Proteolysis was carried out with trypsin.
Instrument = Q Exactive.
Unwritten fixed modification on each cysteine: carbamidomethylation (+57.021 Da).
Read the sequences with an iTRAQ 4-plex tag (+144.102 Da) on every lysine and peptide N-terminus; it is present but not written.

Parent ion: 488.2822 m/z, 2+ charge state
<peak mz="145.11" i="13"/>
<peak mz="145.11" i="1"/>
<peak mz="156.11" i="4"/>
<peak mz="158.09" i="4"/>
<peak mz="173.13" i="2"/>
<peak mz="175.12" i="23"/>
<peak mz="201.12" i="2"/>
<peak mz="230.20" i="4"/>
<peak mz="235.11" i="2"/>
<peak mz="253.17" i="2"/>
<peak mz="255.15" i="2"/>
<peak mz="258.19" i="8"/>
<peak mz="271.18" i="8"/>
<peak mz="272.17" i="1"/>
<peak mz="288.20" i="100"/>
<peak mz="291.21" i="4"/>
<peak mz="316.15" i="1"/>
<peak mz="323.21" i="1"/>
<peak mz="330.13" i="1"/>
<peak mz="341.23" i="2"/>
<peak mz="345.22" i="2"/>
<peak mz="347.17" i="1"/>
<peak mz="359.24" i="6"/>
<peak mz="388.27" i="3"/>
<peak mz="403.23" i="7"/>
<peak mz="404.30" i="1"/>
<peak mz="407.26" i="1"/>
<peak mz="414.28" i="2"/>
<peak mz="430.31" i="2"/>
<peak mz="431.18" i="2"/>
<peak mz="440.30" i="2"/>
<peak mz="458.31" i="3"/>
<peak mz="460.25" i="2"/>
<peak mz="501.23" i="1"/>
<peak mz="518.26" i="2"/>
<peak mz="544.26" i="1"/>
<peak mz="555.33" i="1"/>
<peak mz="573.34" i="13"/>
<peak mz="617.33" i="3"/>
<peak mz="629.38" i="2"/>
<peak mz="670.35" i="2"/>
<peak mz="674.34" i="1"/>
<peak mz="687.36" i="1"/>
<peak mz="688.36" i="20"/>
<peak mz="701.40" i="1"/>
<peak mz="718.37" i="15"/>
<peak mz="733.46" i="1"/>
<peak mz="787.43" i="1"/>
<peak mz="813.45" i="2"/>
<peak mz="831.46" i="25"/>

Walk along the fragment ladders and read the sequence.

The neutral mass calculated from the precursor m/z 488.2822 and charge 2+ is 974.550 Da.

Starting from water plus a proton (19.018), the y series reads from the C-terminus:
y1 175.12: +156.10 = R
y2 288.20: +113.08 = L/I
y3 403.23: +115.03 = D
y4 518.26: +115.03 = D
y5 617.33: +99.07 = V
y6 718.37: +101.04 = T
MH+ minus the last y ion: 257.19 = L/I with the terminal +144.10

b-ion series, N-terminus onward, starting at 1.007 (a proton):
b1 258.19: +257.18 = L/I with the terminal +144.10
b2 359.24: +101.05 = T
b3 458.31: +99.07 = V
b4 573.34: +115.03 = D
b5 688.36: +115.02 = D
(MH+ - H2O) less the final b ion: 269.19 = perhaps L/I + R (order unknown)

The matched peptide reads LTVDDIR and has a calculated mass of 974.552 Da. The masses do not tell L from I, so that choice is not read from the ladders.

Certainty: secure, 99%
Fragment matches: y1 (175.12), y2 (288.20), y3 (403.23), y4 (518.26), y5 (617.33), y6 (718.37), b1 (258.19), b2 (359.24), b3 (458.31), b4 (573.34), b5 (688.36), y1-NH3 (158.09), y2-NH3 (271.18), y4-NH3 (501.23), b2-H2O (341.23), b3-H2O (440.30), b4-H2O (555.33), b5-H2O (670.35), a1 (230.20), a3 (430.31), internal TV-CO (173.13), internal TV (201.12), internal TVD (316.15), internal VDD (330.13), internal TVDD (431.18), whole tag (145.11)